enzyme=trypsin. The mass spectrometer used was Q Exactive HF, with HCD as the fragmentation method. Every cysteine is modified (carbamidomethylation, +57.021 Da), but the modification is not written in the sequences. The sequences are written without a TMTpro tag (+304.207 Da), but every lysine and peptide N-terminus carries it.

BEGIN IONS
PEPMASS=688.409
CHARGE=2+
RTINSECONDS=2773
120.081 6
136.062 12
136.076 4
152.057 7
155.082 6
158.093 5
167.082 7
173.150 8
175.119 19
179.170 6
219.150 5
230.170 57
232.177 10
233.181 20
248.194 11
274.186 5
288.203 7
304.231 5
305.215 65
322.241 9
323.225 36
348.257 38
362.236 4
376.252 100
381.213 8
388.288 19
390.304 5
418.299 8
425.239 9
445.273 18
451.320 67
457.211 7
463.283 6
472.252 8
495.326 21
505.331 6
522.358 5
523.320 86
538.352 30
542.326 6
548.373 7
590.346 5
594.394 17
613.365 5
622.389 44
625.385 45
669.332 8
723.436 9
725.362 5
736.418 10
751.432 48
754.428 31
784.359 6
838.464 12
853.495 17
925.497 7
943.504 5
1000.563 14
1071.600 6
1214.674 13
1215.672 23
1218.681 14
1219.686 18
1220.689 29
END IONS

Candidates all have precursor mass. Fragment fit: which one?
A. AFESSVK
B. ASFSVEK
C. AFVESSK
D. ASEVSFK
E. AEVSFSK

Option C.

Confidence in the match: 99%
Peak labels:
451.320 y1
538.352 y2
625.385 y3
754.428 y4
853.495 y5
1000.563 y6
376.252 b1
523.320 b2
622.389 b3
751.432 b4
838.464 b5
925.497 b6
736.418 y4-H2O
348.257 a1
495.326 a2
594.394 a3
723.436 a4
120.081 F immonium
305.215 tag ion